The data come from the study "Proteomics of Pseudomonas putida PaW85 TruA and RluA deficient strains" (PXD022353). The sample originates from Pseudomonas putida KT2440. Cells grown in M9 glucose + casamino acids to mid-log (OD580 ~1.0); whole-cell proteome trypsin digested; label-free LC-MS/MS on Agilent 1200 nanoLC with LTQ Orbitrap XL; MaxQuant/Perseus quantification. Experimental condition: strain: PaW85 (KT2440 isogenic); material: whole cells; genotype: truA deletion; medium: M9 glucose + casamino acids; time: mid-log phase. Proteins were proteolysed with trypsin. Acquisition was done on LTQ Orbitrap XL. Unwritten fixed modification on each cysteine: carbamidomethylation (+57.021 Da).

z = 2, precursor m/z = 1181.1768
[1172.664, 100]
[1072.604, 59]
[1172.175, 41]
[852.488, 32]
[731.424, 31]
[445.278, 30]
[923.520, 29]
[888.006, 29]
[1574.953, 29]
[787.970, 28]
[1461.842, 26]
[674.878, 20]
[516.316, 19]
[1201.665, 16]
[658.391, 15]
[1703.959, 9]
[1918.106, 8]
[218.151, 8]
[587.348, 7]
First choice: RPLVVAGTSLADPALIEAAANIAK (prob. 0.90)
Error: -1.6 ppm
Share of listed intensity explained: 96%
Bonds covered: 8 of 23
Protein's organism: Pseudomonas putida
Stretches of unproven order: R1-A14, N21-I22, A23-K24
Fragment assignments:
218.151  y2
445.278  y4
516.316  y5
587.348  y6
658.391  y7
674.878  b14++
731.424  b15++
787.970  b16++
852.488  b17++
888.006  b18++
923.520  b19++
1072.604  b22++
1172.175  parent-H2O++
1172.664  parent-NH3++
1461.842  b15
1574.953  b16
1703.959  b17